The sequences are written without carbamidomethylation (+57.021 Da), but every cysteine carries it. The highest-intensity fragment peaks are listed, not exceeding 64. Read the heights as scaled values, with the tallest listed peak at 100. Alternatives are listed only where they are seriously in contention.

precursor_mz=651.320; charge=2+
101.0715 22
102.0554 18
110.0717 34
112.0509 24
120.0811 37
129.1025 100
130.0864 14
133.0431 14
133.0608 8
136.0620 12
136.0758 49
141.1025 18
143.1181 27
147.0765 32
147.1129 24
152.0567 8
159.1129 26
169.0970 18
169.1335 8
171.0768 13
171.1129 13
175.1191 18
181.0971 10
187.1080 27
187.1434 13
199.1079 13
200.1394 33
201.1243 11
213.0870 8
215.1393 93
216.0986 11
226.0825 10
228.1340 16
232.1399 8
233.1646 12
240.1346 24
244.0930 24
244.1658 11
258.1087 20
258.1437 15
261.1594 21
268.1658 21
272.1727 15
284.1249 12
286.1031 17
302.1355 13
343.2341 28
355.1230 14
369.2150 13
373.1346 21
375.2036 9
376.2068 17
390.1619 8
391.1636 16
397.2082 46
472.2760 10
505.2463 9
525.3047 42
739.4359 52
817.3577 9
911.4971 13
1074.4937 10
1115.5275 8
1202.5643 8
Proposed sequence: VSDCTPAVEKPV
How sure: fairly high, 90%
Elemental formula: C55H92N14O20S | Calculated mass: 1300.6333 Da | Matched intensity: 33% | Bond coverage: 7 of 11 | From protein: Golgi reassembly-stacking protein 2 (Gorasp2, Q99JX3) | Location: 431-442 | Measured neutral mass: 1300.625 Da | Termini: one end was not made by the enzyme | Stretches of unproven order: C4-T5, P6-V8, P11-V12
Interpreted peaks:
101.0715 22 none
102.0554 18 immonium E
110.0717 34 none
112.0509 24 none
120.0811 37 none
129.1025 100 none
130.0864 14 none
133.0431 14 immonium C(cam)
133.0608 8 none
136.0620 12 none
136.0758 49 none
141.1025 18 none
143.1181 27 none
147.0765 32 none
147.1129 24 none
152.0567 8 none
159.1129 26 a(2)
169.0970 18 b(2)-H2O
169.1335 8 none
171.0768 13 none
171.1129 13 none
175.1191 18 none
181.0971 10 none
187.1080 27 b(2)
187.1434 13 none
199.1079 13 none
200.1394 33 none
201.1243 11 none
213.0870 8 none
215.1393 93 y(2)
216.0986 11 none
226.0825 10 none
228.1340 16 none
232.1399 8 none
233.1646 12 none
240.1346 24 none
244.0930 24 none
244.1658 11 none
258.1087 20 none
258.1437 15 none
261.1594 21 none
268.1658 21 int(PAV)
272.1727 15 none
284.1249 12 b(3)-H2O
286.1031 17 none
302.1355 13 b(3)
343.2341 28 y(3)
355.1230 14 none
369.2150 13 int(TPAV)
373.1346 21 none
375.2036 9 none
376.2068 17 none
390.1619 8 none
391.1636 16 none
397.2082 46 int(PAVE)
472.2760 10 y(4)
505.2463 9 none
525.3047 42 int(PAVEK)
739.4359 52 y(7)
817.3577 9 none
911.4971 13 none
1074.4937 10 none
1115.5275 8 none
1202.5643 8 y(11)

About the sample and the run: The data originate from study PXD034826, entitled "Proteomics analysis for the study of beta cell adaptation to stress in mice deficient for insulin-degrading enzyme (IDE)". Material from Mus musculus was analysed. Sample conditions: strain: NOD; material: pancreatic islets. enzyme=trypsin. Data were collected on timsTOF. Peaks come from MaxQuant's processed lists, in which most multiply charged fragments are given as 1+.